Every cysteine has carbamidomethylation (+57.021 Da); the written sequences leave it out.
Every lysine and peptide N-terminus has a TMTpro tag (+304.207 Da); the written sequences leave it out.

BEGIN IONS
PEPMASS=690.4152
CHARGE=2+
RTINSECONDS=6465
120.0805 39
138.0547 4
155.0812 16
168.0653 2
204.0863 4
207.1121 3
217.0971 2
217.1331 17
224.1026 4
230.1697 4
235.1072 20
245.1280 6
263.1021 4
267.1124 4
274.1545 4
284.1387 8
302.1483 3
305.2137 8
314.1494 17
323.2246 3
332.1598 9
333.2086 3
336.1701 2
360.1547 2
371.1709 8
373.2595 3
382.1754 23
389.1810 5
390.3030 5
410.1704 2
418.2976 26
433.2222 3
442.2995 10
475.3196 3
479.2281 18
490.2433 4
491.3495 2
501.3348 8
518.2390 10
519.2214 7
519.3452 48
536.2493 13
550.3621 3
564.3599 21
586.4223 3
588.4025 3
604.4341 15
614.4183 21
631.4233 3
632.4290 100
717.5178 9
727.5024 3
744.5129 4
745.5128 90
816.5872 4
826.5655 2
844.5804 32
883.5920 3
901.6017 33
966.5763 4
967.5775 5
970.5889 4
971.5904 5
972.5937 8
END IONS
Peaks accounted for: 235.1072 -> y2 +S(-18.01)F; 382.1754 -> y3 +F; 479.2281 -> y4 +P; 536.2493 -> y5 +G; 418.2976 -> b1 +L; 519.3452 -> b2 +T; 632.4290 -> b3 +I; 745.5128 -> b4 +I; 844.5804 -> b5 +V; 901.6017 -> b6 +G; 217.0971 -> y2-H2O; 518.2390 -> y5-H2O; 501.3348 -> b2-H2O; 614.4183 -> b3-H2O; 727.5024 -> b4-H2O; 826.5655 -> b5-H2O; 883.5920 -> b6-H2O; 390.3030 -> a1; 491.3495 -> a2; 604.4341 -> a3; 717.5178 -> a4; 816.5872 -> a5; 155.0812 -> int. GP; 217.1331 -> int. PF-CO; 245.1280 -> int. PF; 302.1483 -> int. GPF; 314.1494 -> int. PFS(-18.01); 371.1709 -> int. GPFS(-18.01); 120.0805 -> immonium F; 305.2137 -> cleaved tag
Assignment: LTIIVGPFS(-18.01)F, 0.85
Modified residues: dehydration on S9
Theoretical neutral mass: 1378.8185 Da
Error: -1.9 ppm
Bond coverage: 8 of 9
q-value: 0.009
Protein: EGF-containing fibulin-like extracellular matrix protein 1 (EFEMP1, Q12805)
Residues: 484-493
Organism: Homo sapiens
Observed mass: 1378.816 Da

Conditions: Organism(s): Homo sapiens. The digestion used trypsin. Fragmentation: HCD; instrument: Orbitrap Exploris 480.